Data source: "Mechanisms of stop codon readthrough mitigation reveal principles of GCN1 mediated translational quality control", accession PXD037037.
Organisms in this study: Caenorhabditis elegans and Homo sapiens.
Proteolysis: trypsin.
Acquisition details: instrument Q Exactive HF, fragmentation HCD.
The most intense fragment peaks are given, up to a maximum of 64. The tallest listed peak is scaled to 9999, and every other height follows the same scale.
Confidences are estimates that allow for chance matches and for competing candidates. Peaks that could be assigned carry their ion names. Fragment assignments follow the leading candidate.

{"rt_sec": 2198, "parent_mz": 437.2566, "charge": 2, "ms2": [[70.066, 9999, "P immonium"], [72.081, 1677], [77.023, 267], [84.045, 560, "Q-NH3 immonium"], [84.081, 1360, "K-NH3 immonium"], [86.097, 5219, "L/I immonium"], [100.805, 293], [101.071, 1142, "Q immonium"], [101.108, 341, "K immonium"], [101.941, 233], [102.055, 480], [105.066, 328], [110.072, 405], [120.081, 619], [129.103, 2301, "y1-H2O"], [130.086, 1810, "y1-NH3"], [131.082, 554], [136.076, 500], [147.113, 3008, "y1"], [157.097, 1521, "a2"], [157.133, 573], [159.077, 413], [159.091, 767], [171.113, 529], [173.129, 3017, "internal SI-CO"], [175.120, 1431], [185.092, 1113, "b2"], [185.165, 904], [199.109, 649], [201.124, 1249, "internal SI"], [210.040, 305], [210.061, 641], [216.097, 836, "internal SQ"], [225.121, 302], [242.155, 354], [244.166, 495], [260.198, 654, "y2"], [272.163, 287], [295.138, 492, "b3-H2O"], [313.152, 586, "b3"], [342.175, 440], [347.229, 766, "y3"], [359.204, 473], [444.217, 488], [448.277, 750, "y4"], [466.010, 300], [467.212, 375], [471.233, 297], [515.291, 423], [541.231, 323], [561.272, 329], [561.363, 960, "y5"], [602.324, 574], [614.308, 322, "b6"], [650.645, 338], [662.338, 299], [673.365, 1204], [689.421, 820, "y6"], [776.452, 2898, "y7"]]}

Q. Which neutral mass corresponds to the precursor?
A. The m/z less the proton mass (1.00728), all multiplied by 2, is 872.499 Da.

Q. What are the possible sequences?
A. PSQLTSIK
Conf.: 99%

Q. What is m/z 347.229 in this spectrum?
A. m/z 347.229 is assigned as y3, that is, the last 3 residues (SIK), charge 1+.

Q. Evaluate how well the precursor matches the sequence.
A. theoretical_mz=437.2556; error=+2.2 ppm.

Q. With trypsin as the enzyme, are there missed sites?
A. It has none.

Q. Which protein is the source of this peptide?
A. Small ribosomal subunit protein eS17 (rps-17, O01692, Caenorhabditis elegans), residues 93 to 100.